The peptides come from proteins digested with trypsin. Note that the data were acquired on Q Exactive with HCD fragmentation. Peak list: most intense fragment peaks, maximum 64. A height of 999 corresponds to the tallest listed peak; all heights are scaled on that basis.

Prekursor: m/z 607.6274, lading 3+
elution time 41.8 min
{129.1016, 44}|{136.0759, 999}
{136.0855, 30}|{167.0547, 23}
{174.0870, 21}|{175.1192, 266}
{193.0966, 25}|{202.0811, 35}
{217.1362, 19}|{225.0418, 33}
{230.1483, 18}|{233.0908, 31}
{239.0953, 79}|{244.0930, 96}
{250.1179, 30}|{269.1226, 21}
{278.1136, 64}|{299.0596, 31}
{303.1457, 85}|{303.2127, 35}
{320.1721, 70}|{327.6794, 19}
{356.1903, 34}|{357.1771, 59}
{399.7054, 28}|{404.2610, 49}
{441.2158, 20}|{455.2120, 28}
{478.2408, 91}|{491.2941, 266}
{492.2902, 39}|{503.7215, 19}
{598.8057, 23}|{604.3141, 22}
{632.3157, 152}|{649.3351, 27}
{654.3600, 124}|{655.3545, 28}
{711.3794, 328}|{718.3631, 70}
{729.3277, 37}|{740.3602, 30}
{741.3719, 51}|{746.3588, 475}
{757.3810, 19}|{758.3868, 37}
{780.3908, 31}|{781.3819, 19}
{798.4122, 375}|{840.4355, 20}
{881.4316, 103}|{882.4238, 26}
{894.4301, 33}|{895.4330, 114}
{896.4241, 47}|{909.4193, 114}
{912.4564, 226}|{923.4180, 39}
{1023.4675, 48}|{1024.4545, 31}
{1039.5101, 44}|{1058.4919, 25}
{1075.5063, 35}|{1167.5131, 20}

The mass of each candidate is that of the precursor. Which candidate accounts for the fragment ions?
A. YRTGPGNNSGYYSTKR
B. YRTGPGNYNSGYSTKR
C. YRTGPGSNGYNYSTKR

B, sequence YRTGPGNYNSGYSTKR.

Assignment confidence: 0.99
Fragment matches: 136.0759 Imm-Y; 174.0870 int(NS-CO); 175.1192 y1; 202.0811 int(NS); 230.1483 int(TK); 250.1179 int(NY-CO); 269.1226 int(PGN); 278.1136 int(NY); 303.1457 b2-NH3; 303.2127 y2; 320.1721 b2; 327.6794 y5^2; 356.1903 y6^2; 399.7054 y7^2; 404.2610 y3; 455.2120 b8^2; 478.2408 b4; 491.2941 y4; 503.7215 b9-NH3^2; 632.3157 b6; 654.3600 y5; 711.3794 y6; 718.3631 a7; 729.3277 b7-NH3; 746.3588 b7; 780.3908 y7-H2O; 781.3819 y7-NH3; 798.4122 y7; 881.4316 a8; 894.4301 y8-H2O; 895.4330 y8-NH3; 909.4193 b8; 912.4564 y8; 1023.4675 b9; 1058.4919 y9-NH3; 1075.5063 y9; 1167.5131 b11